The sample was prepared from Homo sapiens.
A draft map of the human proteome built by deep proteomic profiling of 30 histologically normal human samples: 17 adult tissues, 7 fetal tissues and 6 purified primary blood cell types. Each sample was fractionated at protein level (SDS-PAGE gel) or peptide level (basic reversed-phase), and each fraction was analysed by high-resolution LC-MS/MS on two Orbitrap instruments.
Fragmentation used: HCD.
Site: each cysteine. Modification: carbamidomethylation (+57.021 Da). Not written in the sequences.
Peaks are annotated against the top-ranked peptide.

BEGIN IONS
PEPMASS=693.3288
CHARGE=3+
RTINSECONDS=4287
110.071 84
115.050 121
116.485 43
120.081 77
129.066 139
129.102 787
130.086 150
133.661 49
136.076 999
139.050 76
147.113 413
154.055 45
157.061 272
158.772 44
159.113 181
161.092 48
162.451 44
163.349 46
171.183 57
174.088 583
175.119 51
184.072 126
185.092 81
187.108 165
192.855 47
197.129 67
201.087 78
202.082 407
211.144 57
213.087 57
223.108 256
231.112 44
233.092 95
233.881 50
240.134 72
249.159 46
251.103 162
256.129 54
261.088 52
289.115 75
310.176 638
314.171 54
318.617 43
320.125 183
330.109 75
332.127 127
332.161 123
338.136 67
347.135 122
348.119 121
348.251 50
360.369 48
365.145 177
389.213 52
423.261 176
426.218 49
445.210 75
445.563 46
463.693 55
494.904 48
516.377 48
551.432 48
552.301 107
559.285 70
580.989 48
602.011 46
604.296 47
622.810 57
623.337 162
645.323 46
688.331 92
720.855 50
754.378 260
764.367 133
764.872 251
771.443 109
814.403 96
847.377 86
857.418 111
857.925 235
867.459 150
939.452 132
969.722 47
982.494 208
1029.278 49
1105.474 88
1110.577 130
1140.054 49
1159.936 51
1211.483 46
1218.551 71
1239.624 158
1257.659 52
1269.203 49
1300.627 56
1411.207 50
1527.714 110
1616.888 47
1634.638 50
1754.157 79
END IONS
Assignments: y1 (147.11), y2 (310.18), y3 (423.26), y4 (552.30), y5 (623.34), y6 (754.38), y7 (867.46), y8 (982.49), y9 (1110.58), y10 (1239.62), y12(2+) (720.86), y13 (1527.71), y13(2+) (764.37), y15(2+) (857.42), b2 (202.08), b3 (365.15), y1-18 (129.10), y1-17 (130.09), b2-18 (184.07), b3-18 (347.14), b3-17 (348.12), a2 (174.09), int(SV-28) (159.11), int(SV) (187.11), int(AE) (201.09), int(SY-28) (223.11), int(SY-18) (233.09), int(SY) (251.10), int(SNS) (289.12), int(AEI) (314.17), int(SYS-18) (320.13), int(MAE) (332.13), int(SYS) (338.14), int(IMAE) (445.21), imm Y (136.08)
Potential peptides: {"NSYSVSNSEKDIMAEIYK": "99%"}
Calculated mass: 2076.9674 Da
Mass error: -1.4 ppm
Explained intensity: 63%
Bonds covered: 14 of 17
Organism: Homo sapiens
Neutral mass: 2076.965 Da
Order not shown by the fragments: N1-S2, S4-V5, N7-S8